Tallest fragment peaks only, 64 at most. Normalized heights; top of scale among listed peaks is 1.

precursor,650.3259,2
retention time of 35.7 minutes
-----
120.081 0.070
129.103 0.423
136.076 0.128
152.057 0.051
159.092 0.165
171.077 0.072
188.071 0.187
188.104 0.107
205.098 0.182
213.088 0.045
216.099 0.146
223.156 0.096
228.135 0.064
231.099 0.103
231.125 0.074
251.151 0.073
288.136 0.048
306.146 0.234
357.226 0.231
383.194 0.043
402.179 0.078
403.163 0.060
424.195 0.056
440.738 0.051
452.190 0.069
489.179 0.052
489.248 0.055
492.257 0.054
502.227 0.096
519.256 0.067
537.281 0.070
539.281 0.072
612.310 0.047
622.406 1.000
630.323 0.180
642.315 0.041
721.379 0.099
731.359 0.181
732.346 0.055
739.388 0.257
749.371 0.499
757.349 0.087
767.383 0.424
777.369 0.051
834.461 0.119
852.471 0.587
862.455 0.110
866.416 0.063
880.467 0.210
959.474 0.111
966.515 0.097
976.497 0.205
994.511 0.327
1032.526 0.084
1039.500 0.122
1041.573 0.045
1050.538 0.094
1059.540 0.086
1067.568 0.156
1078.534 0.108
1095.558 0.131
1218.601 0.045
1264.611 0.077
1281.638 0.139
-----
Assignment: EESRKHINTW
Match probability: 0.99
Alternative assignments: n/a
Formula: C56H86N18O18; Calculated monoisotopic mass: 1298.6367 Da; Mass error: +0.4 ppm; Bonds covered: 7 of 9; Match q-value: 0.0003; Protein match: Serpin B9 (SERPINB9, P50453); Protein positions: 126-135; Species: Homo sapiens; Measured neutral mass: 1298.637 Da; Stretches of unproven order: S3-R4
Fragment matches: 205.098 [y1], 306.146 [y2], 1041.573 [y8], 502.227 [b4], 630.323 [b5], 767.383 [b6], 880.467 [b7], 440.738 [b7²⁺], 994.511 [b8], 1095.558 [b9], 288.136 [y2-H2O], 402.179 [y3-H2O], 403.163 [y3-NH3], 612.310 [b5-H2O], 749.371 [b6-H2O], 862.455 [b7-H2O], 976.497 [b8-H2O], 489.248 [b8-NH3²⁺], 1078.534 [b9-NH3], 539.281 [b9-H2O²⁺], 231.099 [a2], 739.388 [a6], 852.471 [a7], 966.515 [a8], 1067.568 [a9], 159.092 [Imm-W]

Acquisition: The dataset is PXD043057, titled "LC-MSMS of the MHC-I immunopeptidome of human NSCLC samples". The sample derives from Homo sapiens. Sample details: material: lung tumor tissue; clinical group: non-small cell lung carcinoma; extract: MHC class I immunoprecipitation (W6/32), eluted peptides. No protease was added before measurement. Analysis was carried out on orbitrap.